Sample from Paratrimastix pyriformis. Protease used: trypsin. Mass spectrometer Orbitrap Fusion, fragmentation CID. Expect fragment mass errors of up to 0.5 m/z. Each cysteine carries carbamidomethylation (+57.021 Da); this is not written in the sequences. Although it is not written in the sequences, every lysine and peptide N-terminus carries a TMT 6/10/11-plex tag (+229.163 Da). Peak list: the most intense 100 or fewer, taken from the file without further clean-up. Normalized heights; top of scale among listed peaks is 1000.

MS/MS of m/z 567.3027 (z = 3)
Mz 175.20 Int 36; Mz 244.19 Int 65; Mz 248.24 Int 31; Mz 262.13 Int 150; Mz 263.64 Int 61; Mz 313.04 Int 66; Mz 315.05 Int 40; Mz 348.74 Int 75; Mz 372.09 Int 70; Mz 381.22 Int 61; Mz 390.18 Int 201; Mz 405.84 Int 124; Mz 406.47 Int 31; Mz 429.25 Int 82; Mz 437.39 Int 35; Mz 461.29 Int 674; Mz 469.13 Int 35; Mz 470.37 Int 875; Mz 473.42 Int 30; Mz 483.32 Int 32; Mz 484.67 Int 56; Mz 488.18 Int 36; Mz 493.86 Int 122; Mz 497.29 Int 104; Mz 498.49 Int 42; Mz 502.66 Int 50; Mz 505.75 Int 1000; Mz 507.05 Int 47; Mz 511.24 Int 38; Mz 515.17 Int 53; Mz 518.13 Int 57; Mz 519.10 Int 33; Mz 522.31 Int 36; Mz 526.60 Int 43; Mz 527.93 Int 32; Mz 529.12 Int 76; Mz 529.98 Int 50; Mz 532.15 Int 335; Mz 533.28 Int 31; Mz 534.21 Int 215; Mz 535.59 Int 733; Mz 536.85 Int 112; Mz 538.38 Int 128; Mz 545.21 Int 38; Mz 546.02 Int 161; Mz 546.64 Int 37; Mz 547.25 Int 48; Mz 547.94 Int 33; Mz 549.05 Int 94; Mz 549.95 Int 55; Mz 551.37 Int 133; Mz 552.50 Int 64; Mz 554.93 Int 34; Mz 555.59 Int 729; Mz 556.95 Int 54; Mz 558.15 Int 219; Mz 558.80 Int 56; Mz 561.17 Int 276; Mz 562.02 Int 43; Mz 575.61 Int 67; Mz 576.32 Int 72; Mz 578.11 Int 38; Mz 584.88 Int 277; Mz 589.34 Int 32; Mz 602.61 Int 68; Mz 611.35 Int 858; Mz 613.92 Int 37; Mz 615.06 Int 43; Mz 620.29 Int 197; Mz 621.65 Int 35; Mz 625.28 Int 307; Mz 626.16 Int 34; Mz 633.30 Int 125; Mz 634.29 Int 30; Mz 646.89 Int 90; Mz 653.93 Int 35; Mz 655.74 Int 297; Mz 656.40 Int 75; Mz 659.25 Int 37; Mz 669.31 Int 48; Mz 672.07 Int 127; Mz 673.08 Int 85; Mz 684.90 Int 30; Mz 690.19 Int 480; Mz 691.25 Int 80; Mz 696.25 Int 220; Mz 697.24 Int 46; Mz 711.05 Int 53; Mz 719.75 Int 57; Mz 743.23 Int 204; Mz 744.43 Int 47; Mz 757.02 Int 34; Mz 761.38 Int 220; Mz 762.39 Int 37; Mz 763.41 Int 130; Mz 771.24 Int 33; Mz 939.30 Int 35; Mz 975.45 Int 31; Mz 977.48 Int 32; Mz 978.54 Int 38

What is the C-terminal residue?
Arginine [R].

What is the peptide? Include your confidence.
AGAPVANEAGTAAQSR
Confidence: almost certain, 99%
Close rivals: none close

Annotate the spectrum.
y_1: 175.20
y_2: 262.13
y_3: 390.18
b_7 2+: 405.84
b_3: 429.25
y_4: 461.29
b_8 2+: 470.37
y_10-H2O 2+: 493.86
b_9 2+: 505.75
y_5: 532.15
y_5 M+1: 533.28
b_10 2+: 534.21
y_11 2+: 538.38
b_11 2+: 584.88
b_12-H2O 2+: 611.35
b_12 2+: 620.29
b_5: 625.28
b_5 M+1: 626.16
y_6: 633.30
y_6 M+1: 634.29
b_13-H2O 2+: 646.89
b_13 2+: 655.74
y_14 2+: 672.07
y_7: 690.19
y_7 M+1: 691.25
b_6: 696.25
b_6 M+1: 697.24
y_8: 761.38
y_8 M+1: 762.39
b_15 2+: 763.41

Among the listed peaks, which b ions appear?
b3, b5, b6, b7, b8, b9, b10, b11, b12, b13 and b15.

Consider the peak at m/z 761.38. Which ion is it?
The peak at m/z 761.38 belongs to y_8, i.e. the last 8 residues (AGTAAQSR), charge 1+.

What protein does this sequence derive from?
Uncharacterized protein (PAPYR_6547, A0ABQ8UF06), residues 768 to 783.